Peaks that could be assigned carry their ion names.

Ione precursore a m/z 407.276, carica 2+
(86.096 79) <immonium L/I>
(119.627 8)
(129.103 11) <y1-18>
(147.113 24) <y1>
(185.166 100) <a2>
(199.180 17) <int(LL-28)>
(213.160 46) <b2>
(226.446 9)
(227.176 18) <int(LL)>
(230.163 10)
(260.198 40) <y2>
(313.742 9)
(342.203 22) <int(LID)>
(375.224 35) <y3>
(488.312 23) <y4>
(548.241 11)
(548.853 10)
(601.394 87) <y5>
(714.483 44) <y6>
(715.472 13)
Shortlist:
  VLLIDLK, probability 99%
Modified residues: none | Calculated mass: 812.5371 Da | Bond coverage: 6 of 6 | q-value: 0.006 | Measured neutral mass: 812.537 Da | Residues the ladder does not order: none

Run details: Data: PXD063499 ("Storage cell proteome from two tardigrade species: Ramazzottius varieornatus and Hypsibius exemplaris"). Organisms in this study: Ramazzottius varieornatus and Hypsibius exemplaris. Experimental condition: material: storage cells; treatment: starved 48 h. For digestion, trypsin was used. Spectra were recorded on Orbitrap Exploris 480 using HCD fragmentation.